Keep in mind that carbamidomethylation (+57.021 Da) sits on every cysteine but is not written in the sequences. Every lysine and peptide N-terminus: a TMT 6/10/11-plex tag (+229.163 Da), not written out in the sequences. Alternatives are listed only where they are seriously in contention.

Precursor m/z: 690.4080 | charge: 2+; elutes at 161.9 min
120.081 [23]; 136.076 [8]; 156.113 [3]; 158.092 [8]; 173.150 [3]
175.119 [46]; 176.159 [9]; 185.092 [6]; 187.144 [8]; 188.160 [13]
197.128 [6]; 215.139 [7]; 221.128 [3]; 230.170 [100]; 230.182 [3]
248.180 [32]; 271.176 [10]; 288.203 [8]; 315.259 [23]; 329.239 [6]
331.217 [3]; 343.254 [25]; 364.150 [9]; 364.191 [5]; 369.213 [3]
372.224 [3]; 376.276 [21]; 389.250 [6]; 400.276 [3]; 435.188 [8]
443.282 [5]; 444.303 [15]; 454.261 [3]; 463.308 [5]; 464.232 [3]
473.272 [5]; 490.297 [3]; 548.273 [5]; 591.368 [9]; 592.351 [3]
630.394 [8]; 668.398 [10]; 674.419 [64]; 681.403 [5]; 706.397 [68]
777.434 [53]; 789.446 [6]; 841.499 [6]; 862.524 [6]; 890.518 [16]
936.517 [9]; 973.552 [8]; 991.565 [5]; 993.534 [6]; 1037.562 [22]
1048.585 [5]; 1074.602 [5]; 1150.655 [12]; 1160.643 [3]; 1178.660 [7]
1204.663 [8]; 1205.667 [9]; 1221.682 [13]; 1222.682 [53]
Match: LTFDAITTIR (50%); or LTFDAITTLR (50%)
I/L variants: identical fragment masses.
Assignments for the first candidate: y1 175.119 | y2 288.203 | y3 389.250 | y4 490.297 | y6 674.419 | y7 789.446 | y8 936.517 | y9 1037.562 | b1 343.254 | b2 444.303 | b3 591.368 | b4 706.397 | b5 777.434 | b6 890.518 | b7 991.565 | y1-17 158.092 | y2-17 271.176 | y3-17 372.224 | y4-17 473.272 | b7-18 973.552 | b8-18 1074.602 | a1 315.259 | a6 862.524 | p-18^2 681.403 | internal IT-28 187.144 | internal IT-18 197.128 | internal IT 215.139 | internal TFD 364.150 | internal TFDA 435.188 | imm. F 120.081 | cleaved tag 230.170

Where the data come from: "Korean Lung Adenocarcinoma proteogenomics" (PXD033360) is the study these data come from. The biological source of the sample is Homo sapiens. Conditions of this sample: material: lung tissue; clinical group: never-smoker lung adenocarcinoma without EGFR or ALK alteration; extract: tryptic peptides, high-pH reversed-phase fraction, global proteome; fraction: 19. Proteolytic enzyme: trypsin. The instrument was Q Exactive, and the fragmentation method was HCD.